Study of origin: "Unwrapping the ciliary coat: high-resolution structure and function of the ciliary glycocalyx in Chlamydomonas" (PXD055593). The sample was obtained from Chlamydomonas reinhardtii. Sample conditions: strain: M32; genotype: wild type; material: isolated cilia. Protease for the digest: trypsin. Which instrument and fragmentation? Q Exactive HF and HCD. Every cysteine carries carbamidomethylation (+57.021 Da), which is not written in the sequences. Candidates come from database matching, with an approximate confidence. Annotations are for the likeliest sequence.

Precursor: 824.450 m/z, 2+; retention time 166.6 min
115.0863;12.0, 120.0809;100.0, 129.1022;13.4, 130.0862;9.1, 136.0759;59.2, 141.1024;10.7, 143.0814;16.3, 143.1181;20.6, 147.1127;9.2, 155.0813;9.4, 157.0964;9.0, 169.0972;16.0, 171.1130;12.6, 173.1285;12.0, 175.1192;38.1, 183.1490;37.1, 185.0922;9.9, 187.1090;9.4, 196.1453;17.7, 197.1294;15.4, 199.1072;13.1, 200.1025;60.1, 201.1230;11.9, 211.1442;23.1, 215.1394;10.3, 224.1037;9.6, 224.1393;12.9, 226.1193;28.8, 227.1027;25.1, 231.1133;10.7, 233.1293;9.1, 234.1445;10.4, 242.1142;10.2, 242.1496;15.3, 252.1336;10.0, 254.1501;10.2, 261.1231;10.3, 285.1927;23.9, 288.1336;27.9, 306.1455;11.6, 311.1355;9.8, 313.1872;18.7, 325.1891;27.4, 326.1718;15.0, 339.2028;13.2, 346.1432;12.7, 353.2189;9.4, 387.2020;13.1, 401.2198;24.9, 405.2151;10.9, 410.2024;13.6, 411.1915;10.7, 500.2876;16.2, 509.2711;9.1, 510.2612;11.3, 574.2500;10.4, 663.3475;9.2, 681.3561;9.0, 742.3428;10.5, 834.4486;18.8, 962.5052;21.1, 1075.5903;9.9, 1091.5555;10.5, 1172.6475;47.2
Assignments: 175.1192 (y1 +R), 834.4486 (y8), 962.5052 (y9 +Q), 1075.5903 (y10 +L), 1172.6475 (y11 +P), 143.0814 (b2 +AA), 200.1025 (b3 +G), 313.1872 (b4 +L), 115.0863 (a2), 285.1927 (a4), 242.1496 (internal AGL), 339.2028 (internal PLQ), 405.2151 (internal AGLY), 120.0809 (Imm-F), 136.0759 (Imm-Y)
Interpretation: AAGLYPLQGAAAELFR (0.99)
Elemental formula: C76H118N20O21 | Monoisotopic mass: 1646.8780 Da | Bond coverage: 8 of 15 | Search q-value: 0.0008 | Source protein: EF-hand domain-containing protein (CHLRE_14g609202v5, A0A2K3CX80) | Residues whose order the peaks leave open: G9-F15